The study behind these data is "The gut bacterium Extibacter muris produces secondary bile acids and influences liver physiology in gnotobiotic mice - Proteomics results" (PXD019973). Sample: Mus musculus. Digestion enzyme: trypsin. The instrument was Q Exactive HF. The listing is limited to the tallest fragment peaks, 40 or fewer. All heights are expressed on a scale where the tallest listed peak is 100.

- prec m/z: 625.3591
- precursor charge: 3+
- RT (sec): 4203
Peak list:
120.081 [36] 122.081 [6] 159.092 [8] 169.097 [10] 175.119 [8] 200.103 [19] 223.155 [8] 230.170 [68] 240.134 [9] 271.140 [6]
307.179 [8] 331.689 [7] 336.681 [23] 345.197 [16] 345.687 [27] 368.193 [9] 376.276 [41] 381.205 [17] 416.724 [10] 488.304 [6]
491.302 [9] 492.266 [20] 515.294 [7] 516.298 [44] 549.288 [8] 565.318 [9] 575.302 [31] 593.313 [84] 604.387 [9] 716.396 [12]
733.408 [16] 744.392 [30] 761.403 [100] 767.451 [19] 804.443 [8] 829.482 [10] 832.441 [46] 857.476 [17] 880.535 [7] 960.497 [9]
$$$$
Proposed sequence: [TMT6plex]-TGQPMIHIYLDK[TMT6plex] (confident)
Formula: C80[13C]8H142N18[15N]2O22S; Monoisotopic mass: 1873.0537 Da; Matched intensity: 32%; Cleavages seen: 8 of 11
Peak labels: 230.17 = whole tag, 376.28 = y1+, 488.30 = a3+, 491.30 = y2+, 516.30 = b3+, 604.39 = y3+, 716.40 = a5+, 744.39 = b5+, 767.45 = y4+, 829.48 = a6+, 857.48 = b6+, 880.54 = y5+